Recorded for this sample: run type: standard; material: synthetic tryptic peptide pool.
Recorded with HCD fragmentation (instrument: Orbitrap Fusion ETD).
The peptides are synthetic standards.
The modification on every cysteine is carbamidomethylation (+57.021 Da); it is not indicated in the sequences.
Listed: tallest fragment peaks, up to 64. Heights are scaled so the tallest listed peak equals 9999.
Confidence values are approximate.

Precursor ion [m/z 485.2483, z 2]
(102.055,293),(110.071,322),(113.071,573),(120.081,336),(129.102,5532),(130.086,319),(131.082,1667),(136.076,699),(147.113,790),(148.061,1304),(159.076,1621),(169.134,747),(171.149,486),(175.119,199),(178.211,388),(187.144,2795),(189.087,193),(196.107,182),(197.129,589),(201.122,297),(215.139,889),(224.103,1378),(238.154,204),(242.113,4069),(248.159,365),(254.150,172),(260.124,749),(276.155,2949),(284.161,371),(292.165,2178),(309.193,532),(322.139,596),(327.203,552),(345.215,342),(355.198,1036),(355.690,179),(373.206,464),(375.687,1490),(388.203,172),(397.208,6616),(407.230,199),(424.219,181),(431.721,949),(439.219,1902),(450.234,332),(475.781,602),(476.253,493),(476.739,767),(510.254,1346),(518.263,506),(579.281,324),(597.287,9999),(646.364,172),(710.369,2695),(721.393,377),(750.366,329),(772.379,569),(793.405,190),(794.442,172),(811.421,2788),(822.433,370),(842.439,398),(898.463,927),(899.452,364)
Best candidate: ASTISAYKE, probability 0.99
Chemical formula: C42H68N10O16
Precursor mass error: +0.6 ppm
Matched intensity: 70%
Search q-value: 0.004
Precursor neutral mass: 968.482 Da
Identified fragments:
- 597.287: y5
- 397.208: y7-H2O²⁺
- 242.113: b3-H2O
- 276.155: y2
- 187.144: int. TI-CO
- 811.421: y7
- 710.369: y6
- 292.165: int. YK
- 439.219: y3
- 131.082: a2
- 159.076: b2
- 510.254: y4
- 148.061: y1
- 355.198: b4-H2O
- 215.139: int. TI
- 476.739: p-NH3²⁺
- 260.124: b3
- 136.076: imm. Y
- 322.139: int. SAY
- 197.129: int. TI-H2O
- 373.206: b4
- 822.433: b8
- 345.215: a4
- 450.234: int. SAYK
- 579.281: y5-H2O
- 201.122: int. IS
- 102.055: imm. E
- 189.087: int. ST
- 793.405: y7-H2O
- 355.690: y6²⁺
- 794.442: a8